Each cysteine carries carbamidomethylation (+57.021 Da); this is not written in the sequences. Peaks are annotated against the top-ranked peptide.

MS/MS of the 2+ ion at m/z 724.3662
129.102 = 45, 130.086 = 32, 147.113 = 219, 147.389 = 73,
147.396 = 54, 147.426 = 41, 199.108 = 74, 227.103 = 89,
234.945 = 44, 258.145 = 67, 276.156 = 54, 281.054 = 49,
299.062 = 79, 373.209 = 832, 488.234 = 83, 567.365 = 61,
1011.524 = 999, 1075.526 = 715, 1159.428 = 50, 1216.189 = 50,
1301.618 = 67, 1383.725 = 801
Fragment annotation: 147.113 (y1) | 276.156 (y2) | 373.209 (y3) | 488.234 (y4) | 1075.526 (b9) | 1301.618 (b11) | 129.102 (y1-18) | 130.086 (y1-17) | 258.145 (y2-18) | 1011.524 (b9-64) | 199.108 (int(EP-28)) | 227.103 (int(EP))
Best hit: LREPVM[Oxidation]FADPEK - probable
PTMs: oxidation on M6
Chemical formula: C64H102N16O20S
Explained intensity: 72%
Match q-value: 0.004
Organism: Trichoplusia ni
Observed mass: 1446.718 Da
Residues whose order the peaks leave open: L1-A8

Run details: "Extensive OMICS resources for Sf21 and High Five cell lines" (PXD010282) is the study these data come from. Species in the dataset: Spodoptera frugiperda and Trichoplusia ni. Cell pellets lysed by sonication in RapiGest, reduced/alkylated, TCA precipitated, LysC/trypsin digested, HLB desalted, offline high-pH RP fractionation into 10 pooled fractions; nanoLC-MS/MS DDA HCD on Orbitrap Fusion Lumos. Sample conditions: strain: High Five; material: cells; extract: tryptic peptides, high pH reversed-phase prefractionated; method: MaxQuant Andromeda peak list, HCD FTMS. Digested with trypsin. Peaks come from MaxQuant's processed lists, in which most multiply charged fragments are given as 1+.